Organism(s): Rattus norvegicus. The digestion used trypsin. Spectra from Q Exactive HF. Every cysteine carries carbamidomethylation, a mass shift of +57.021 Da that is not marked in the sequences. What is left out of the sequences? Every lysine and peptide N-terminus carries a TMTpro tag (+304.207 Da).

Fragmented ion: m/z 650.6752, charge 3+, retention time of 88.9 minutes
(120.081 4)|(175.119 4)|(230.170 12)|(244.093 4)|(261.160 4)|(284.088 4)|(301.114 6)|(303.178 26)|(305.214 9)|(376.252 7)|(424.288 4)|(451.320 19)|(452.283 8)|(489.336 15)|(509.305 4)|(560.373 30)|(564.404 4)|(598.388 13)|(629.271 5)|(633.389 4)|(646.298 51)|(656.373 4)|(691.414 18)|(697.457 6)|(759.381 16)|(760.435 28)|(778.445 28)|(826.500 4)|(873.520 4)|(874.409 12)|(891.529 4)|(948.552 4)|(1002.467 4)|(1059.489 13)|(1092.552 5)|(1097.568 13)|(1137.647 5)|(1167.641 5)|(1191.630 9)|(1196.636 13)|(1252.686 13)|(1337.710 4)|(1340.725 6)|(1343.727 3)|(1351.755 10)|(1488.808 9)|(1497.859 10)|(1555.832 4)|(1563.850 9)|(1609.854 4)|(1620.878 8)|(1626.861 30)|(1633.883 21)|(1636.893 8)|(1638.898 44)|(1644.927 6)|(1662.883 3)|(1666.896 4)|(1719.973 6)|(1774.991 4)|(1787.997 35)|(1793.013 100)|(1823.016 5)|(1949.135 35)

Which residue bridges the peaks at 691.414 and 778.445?
A difference of 87.031 is observed; it matches serine (S), residue mass 87.032.

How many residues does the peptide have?
A total of 15 residues.

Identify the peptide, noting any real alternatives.
AIAMSLGQDIPMDQR
Estimated confidence: very high, 99%

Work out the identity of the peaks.
175.119 = y_1; 301.114 = internal GQD; 303.178 = y_2; 305.214 = tag ion; 376.252 = b_1; 489.336 = b_2; 560.373 = b_3; 629.271 = y_5-NH3; 646.298 = y_5; 691.414 = b_4; 759.381 = y_6; 760.435 = b_5-H2O; 778.445 = b_5; 873.520 = b_6-H2O; 874.409 = y_7; 891.529 = b_6; 948.552 = b_7; 1002.467 = y_8; 1059.489 = y_9; 1191.630 = b_9

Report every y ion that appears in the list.
y1, y2, y5, y6, y7, y8 and y9.